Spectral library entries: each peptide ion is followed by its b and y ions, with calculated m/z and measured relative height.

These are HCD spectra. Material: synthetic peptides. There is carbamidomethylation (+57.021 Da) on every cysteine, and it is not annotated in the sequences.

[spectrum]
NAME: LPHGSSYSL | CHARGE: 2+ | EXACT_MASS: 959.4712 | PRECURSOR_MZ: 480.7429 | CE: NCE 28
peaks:
219.134, 10000 "y2"
132.102, 8901 "y1"
829.384, 6401 "b8"
742.352, 5601 "b7"
579.289, 1400 "b6"
415.196, 1200 "b8++"
348.203, 1000 "b3"
492.257, 700 "b5"
847.394, 600 "y8"
110.071, 300 "immonium H"
211.144, 300 "b2"
405.224, 300 "b4"
371.680, 200 "b7++"
382.197, 200 "y3"
750.342, 200 "y7"

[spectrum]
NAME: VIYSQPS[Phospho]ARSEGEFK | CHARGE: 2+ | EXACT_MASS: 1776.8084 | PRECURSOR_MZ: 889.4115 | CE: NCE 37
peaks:
213.160, 10000 "b2"
294.181, 4299 "y2"
147.113, 2700 "y1"
376.223, 2600 "b3"
923.458, 1500 "y8"
609.288, 1400 "y5"
463.255, 1200 "b4"
696.320, 1000 "y6"
480.245, 800 "y4"
852.421, 600 "y7"

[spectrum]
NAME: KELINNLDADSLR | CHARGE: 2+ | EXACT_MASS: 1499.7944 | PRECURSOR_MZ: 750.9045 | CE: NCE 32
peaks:
1017.496, 10000 "y9"
375.235, 4736 "y3"
561.299, 4473 "y5"
1130.580, 4473 "y10"
676.326, 3948 "y6"
903.453, 3684 "y8"
1243.664, 3420 "y11"
175.119, 2632 "y1"
371.229, 2632 "b3"
258.145, 2106 "b2"
789.410, 2106 "y7"
1372.707, 2106 "y12"
484.313, 1316 "b4"
490.262, 526 "y4"
940.510, 526 "b8"